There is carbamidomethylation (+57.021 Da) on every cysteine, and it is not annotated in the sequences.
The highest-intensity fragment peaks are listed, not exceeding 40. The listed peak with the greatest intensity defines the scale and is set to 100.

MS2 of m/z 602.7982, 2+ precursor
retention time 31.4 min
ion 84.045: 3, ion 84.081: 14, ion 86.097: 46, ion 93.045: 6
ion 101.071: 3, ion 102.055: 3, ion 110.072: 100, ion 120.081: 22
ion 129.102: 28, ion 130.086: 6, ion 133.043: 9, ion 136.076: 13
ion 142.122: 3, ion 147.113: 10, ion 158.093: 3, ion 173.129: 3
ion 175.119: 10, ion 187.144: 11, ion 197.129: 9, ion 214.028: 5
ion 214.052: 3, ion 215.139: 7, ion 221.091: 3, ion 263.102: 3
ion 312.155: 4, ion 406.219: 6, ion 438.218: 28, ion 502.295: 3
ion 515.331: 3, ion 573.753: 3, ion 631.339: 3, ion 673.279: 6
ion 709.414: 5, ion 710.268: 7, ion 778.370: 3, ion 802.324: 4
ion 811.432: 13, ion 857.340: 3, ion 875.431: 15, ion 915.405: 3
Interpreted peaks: 147.113 y1, 502.295 y4, 631.339 y5, 778.370 y6, 875.431 y7, 438.218 y7^2, 215.139 b2, 129.102 y1-H2O, 130.086 y1-NH3, 811.432 y7-CH4SO, 406.219 y7-CH4SO^2, 197.129 b2-H2O, 312.155 b3-H2O, 187.144 a2, 84.045 E-H2O immonium, 84.081 K-NH3 immonium, 86.097 L/I immonium, 101.071 Q immonium, 102.055 E immonium
Peptide matches:
1. LTDPM[Oxidation]ENQLK (confidence 99%)
Chemical formula: C50H85N13O19S
Monoisotopic mass: 1203.5805 Da
Precursor error: +1.1 ppm
Explained intensity: 50%
Bond coverage: 6 of 9
Organism: Dreissena polymorpha
Observed mass: 1203.582 Da
Order taken from the database: L1-T2, N7-L9

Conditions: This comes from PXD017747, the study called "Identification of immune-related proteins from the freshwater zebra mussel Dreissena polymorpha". Sample organism: Dreissena polymorpha. Protease: trypsin. Instrument | Q Exactive HF.